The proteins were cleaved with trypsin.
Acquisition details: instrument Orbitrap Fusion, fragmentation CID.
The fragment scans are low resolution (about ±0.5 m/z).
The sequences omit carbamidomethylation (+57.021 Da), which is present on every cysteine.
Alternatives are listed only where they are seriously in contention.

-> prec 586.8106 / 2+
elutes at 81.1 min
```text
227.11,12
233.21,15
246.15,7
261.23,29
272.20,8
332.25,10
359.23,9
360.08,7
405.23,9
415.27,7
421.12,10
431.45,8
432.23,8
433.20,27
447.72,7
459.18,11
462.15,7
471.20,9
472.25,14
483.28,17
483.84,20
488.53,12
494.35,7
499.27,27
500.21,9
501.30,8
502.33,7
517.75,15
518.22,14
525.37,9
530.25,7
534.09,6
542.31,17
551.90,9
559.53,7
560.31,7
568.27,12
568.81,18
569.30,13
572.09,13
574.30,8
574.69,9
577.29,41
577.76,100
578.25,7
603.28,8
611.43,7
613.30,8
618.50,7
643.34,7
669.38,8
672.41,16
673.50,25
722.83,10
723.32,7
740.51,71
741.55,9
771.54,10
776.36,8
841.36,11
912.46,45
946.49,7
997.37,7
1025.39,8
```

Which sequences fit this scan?
FLATPANWPR
Estimated confidence: 0.99

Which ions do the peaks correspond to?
{"a2": 233.21, "b2": 261.23, "y2": 272.20, "b3": 332.25, "a4": 405.23, "b4-H2O": 415.27, "b4": 433.20, "b5": 530.25, "y4": 572.09, "precursor-H2O(2+)": 577.76, "y5": 643.34, "y6-NH3": 723.32, "y6": 740.51, "y6 isotope": 741.55, "y7": 841.36, "y8": 912.46, "y9": 1025.39}

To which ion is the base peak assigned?
You are looking at precursor-H2O(2+) at m/z 577.76, which corresponds to the whole peptide after loss of water.